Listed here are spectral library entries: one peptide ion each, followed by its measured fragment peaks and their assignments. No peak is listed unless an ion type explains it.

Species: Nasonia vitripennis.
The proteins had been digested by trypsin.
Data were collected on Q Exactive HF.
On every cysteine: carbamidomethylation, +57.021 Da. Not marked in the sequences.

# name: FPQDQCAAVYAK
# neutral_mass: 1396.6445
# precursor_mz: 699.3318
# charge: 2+
#质荷比|相对强度|归属
129.102|999|y1-H2O
136.075|441|imm(Y)
147.112|325|y1
625.793|309|y11++
120.081|215|imm(F)
101.071|131|imm(Q)
910.432|131|y8
130.085|129|y1-NH3
218.148|124|y2
1025.453|113|y9
381.207|102|y3
Assignment confidence: confident

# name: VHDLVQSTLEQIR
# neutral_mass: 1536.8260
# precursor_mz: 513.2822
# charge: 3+
#质荷比|相对强度|归属
545.303|999|y4
658.387|865|y5
175.119|845|y1
564.314|759|b5
465.247|685|b4
692.376|554|b6
846.466|484|y7
110.071|392|imm(H)
352.161|384|b3
416.260|341|y3
759.439|268|y6
237.136|267|b2
585.333|227|y10-NH3++
Assignment confidence: confident

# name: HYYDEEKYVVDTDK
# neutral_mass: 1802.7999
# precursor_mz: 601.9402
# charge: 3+
#质荷比|相对强度|归属
129.102|999|y1-H2O
136.076|458|imm(Y)
147.112|374|y1
676.351|337|y6
839.418|332|y7
301.129|280|b2
577.283|237|y5
363.187|234|y3
837.297|230|b6
130.086|197|y1-NH3
273.134|177|a2
478.217|148|y4
Assignment confidence: confident

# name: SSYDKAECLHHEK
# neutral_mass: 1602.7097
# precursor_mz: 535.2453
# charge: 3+
#质荷比|相对强度|归属
136.076|999|imm(Y)
715.329|617|y11++
129.102|589|y1-H2O
147.076|491|a2
633.796|390|y10++
175.071|362|b2
758.846|307|y12++
413.211|279|y3
147.112|269|y1
223.106|267|internal-SY-CO
576.285|250|y9++
550.276|240|y4
952.430|195|y7
1023.464|178|y8
130.086|167|y1-NH3
512.236|148|y8++
258.145|146|y2-H2O
244.128|131|internal-DK
251.102|122|internal-SY
706.327|119|y11-H2O++
Assignment confidence: confident

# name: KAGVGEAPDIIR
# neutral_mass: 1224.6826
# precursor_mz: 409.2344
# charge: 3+
#质荷比|相对强度|归属
307.186|999|y5++
613.366|978|y5
86.097|873|imm(L/I)
516.312|724|y4
542.292|618|b6
129.102|501|internal-GV-CO
401.286|462|y3
175.119|392|y1
288.203|196|y2
102.055|191|imm(E)
213.086|184|internal-PD
120.081|153|b3-H2O++
187.071|136|internal-GE
524.283|106|b6-H2O
185.092|106|internal-PD-CO
356.230|102|b4
200.139|80|b2
326.171|76|internal-PDI
157.097|72|internal-GV
Assignment confidence: confident